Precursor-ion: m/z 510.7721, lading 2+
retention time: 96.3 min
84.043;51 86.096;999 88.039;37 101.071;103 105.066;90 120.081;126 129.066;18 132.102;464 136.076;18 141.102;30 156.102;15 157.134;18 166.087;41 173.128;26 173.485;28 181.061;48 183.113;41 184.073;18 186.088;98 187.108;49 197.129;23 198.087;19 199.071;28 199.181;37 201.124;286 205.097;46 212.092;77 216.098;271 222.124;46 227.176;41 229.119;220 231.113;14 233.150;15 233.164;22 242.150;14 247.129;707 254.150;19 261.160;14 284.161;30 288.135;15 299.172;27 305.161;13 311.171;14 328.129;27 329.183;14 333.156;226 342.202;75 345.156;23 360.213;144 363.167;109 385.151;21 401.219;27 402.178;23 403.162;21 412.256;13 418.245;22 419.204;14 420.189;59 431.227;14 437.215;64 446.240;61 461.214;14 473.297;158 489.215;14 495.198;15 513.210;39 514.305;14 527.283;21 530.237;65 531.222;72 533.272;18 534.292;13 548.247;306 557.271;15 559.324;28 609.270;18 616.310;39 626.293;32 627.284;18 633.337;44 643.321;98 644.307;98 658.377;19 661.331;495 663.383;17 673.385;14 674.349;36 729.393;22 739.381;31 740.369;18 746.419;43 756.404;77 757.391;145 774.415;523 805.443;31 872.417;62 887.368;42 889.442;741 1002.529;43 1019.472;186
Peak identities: y1 +I (132.102), y2 +D (247.129), y3 +L (360.213), y4 +I (473.297), y6 +GQ (658.377), y7 +F (805.443), b2 +SQ (216.098), b3 +F (363.167), b4 +G (420.189), b5 +Q (548.247), b6 +I (661.331), b7 +L (774.415), b8 +D (889.442), y2-H2O (229.119), y3-H2O (342.202), b2-H2O (198.087), b2-NH3 (199.071), b3-H2O (345.156), b4-H2O (402.178), b4-NH3 (403.162), b5-H2O (530.237), b5-NH3 (531.222), b6-H2O (643.321), b6-NH3 (644.307), b7-H2O (756.404), b7-NH3 (757.391), b8-NH3 (872.417), a6 (633.337), a7 (746.419), internal-GQ (186.088), internal-IL-CO (199.181), internal-FG (205.097), internal-IL (227.176), internal-QI (242.150), internal-GQI (299.172), internal-QFG (333.156), internal-GQIL (412.256), internal-FGQI (446.240), internal-QFGQ (461.214), imm Q-NH3 (84.043), imm L/I (86.096), imm D (88.039), imm Q (101.071), imm F (120.081)
Possible sequences:
#1 SQFGQILDI (98%)
Chemical formula: C46H73N11O15; Theoretical neutral mass: 1019.5288 Da; Mass error: +0.9 ppm; Intensity explained: 79%; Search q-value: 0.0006; Measured neutral mass: 1019.530 Da; Order not fixed by the main ion series: S1-Q2

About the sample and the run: Source organism: Homo sapiens. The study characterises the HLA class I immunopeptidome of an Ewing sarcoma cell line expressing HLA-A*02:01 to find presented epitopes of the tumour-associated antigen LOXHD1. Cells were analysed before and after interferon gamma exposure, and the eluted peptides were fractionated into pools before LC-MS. Conditions of this sample: run type: fraction series; strain: SK-N-MC expressing HLA-A*02:01; material: cells; health: Ewing sarcoma; treatment: untreated; extract: HLA class I peptides (bb7.2 immunoprecipitation); fraction: 2. Prep note: protease digestion skipped. These spectra were measured on Orbitrap Fusion.